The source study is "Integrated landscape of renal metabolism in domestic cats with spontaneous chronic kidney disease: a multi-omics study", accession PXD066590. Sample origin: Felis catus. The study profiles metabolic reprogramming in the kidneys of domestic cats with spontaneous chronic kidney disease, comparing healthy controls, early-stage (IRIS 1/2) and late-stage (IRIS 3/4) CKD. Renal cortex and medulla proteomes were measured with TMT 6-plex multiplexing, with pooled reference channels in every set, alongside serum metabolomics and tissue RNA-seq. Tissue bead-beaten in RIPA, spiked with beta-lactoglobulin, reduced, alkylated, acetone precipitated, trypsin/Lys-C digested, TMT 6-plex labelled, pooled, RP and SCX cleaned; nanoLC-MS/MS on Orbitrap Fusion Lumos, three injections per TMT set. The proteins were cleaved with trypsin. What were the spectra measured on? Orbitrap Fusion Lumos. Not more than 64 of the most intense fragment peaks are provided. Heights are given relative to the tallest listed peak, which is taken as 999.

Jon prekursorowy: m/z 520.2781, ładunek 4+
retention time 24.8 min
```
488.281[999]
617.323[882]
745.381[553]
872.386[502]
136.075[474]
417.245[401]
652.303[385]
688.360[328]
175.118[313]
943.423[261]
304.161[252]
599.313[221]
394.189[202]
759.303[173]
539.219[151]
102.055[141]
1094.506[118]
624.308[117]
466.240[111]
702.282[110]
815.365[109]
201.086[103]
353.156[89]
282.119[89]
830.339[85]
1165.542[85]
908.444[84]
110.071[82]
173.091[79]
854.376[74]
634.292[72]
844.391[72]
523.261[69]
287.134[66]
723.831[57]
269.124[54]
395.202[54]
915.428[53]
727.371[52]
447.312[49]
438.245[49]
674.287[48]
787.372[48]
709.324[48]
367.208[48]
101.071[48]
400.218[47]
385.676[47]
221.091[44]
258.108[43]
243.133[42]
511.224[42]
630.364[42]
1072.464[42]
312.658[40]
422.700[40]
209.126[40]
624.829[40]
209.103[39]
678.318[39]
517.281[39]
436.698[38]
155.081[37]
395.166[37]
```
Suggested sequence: (+229.16)-EGTLAEPEHDSHVAK(+229.16) (55%)
Peaks accounted for: {"y2": 447.312, "y9 2+": 624.829, "b3": 517.281, "b4": 630.364, "E immonium": 102.055, "H immonium": 110.071}